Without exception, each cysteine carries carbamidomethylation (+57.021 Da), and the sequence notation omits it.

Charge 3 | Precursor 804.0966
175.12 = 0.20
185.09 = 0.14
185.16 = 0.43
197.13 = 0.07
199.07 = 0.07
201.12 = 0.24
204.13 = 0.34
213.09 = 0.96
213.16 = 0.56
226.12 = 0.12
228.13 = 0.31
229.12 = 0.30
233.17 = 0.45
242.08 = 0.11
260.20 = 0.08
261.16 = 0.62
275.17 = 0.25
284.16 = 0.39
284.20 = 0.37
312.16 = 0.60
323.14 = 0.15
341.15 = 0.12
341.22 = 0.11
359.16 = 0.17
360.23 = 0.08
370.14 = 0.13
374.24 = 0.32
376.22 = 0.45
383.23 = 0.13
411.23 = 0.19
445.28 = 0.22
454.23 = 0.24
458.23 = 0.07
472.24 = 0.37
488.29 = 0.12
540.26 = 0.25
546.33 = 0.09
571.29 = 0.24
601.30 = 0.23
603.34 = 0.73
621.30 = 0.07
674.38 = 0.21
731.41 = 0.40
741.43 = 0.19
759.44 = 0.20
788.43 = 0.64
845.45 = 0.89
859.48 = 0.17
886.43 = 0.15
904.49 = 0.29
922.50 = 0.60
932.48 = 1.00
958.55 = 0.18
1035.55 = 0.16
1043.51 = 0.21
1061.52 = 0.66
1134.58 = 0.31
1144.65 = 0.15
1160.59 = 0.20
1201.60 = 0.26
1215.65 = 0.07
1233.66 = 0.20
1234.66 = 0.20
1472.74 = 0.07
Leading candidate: DDKLVQITTDHSVVQELITAGK
How sure: 90%
PTMs: none; Elemental formula: C104H176N28O37; Theoretical neutral mass: 2409.2751 Da; Error: -3.0 ppm; Intensity explained: 13%; Bond coverage: 8 of 21; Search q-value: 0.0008; Neutral mass: 2409.268 Da; Order not fixed by the main ion series: D1-K3, V5-H11, S12-V13, Q15-I18, G21-K22
Interpreted peaks: 204.13 (y2) | 275.17 (y3) | 341.15 (b3-H2O) | 359.16 (b3) | 376.22 (y4) | 454.23 (b4-H2O) | 472.24 (b4) | 859.48 (y8) | 958.55 (y9) | 1144.65 (y11)

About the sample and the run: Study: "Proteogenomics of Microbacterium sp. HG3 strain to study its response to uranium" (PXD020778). Organism: Microbacterium sp. Experimental condition: strain: HG3. The protein sample was treated with trypsin for digestion. Mass spectrometer: Q Exactive HF.